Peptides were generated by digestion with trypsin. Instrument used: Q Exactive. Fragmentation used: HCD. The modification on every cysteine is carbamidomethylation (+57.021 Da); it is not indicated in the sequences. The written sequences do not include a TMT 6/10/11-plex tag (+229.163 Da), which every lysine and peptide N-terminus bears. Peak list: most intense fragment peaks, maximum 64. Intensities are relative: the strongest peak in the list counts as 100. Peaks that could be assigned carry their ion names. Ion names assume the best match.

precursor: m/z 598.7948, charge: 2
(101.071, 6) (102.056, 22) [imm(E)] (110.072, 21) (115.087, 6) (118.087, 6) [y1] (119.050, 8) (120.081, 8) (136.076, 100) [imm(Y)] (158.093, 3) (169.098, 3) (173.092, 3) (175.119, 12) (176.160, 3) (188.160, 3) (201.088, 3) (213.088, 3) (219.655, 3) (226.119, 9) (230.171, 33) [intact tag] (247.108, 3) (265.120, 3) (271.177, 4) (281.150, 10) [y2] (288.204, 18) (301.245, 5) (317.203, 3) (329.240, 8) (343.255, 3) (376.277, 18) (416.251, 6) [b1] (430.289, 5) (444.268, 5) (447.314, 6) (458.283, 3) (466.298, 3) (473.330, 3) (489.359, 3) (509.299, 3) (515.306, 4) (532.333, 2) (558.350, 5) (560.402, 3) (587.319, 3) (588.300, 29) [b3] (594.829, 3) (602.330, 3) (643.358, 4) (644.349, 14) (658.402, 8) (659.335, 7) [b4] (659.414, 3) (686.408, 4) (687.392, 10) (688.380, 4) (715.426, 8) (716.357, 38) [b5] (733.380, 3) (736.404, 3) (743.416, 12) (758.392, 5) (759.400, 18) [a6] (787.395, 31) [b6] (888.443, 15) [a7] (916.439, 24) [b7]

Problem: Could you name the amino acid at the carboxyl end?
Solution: V = valine.

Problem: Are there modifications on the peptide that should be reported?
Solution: The answer is no.

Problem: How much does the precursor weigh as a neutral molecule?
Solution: 1195.575 Da; that is (m/z − 1.00728) times 2.

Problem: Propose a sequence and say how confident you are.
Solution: WGDAGAEYV (99%)

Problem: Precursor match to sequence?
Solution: m/z (calc) = 598.7929; error = +3.2 ppm.